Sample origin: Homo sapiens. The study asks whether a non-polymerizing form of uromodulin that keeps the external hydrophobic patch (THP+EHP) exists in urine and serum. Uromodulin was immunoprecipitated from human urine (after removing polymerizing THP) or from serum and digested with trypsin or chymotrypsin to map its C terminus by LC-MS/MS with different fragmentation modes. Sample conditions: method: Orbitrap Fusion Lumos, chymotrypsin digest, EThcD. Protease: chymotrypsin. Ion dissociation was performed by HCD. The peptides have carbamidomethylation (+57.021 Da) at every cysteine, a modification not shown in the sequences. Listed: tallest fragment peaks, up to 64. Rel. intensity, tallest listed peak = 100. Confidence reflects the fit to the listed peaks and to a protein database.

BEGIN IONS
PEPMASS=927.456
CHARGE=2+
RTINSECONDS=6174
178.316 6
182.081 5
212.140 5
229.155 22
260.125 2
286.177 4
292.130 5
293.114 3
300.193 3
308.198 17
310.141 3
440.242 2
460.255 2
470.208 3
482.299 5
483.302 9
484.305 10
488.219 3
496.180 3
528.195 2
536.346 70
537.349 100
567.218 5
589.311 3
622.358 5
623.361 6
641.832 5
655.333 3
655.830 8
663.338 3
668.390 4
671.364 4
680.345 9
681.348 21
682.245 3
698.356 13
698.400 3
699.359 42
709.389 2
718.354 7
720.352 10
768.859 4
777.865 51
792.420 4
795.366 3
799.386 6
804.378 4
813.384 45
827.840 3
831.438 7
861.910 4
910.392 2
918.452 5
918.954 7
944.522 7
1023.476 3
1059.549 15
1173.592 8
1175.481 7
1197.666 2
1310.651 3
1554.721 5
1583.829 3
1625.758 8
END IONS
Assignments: 229.16 is y_2+ +PL | 300.19 is y_3+ +A | 795.37 is y_8+ | 910.39 is y_9+ +D | 1023.48 is y_10+ +L | 589.31 is b_5+ | 718.35 is b_6+ +E | 831.44 is b_7+ +I | 944.52 is b_8+ +L | 1059.55 is b_9+ +D | 1173.59 is b_11+ +GG | 1310.65 is b_12+ +H | 655.83 is b_12++ | 720.35 is b_13++ +E | 1554.72 is b_14+ +D | 777.87 is b_14++ | 1625.76 is b_15+ +A | 813.38 is b_15++ | 861.91 is b_16++ +P | 768.86 is b_14-H2O++ | 804.38 is b_15-H2O++ | 918.45 is p-H2O++ | 918.95 is p-H2O++ M+1
Peptide call: ARDFVEILDGGHEDAPL
How sure: confident
PTMs: none; Chemical formula: C81H124N22O28; Calculated monoisotopic mass: 1852.8955 Da; Bond coverage: 11 of 16; Source protein: Cubilin (CUBN, O60494); Location: 1676-1692; Observed mass: 1852.897 Da; Peptide ends: one end was not made by the enzyme; Stretches of unproven order: A1-V5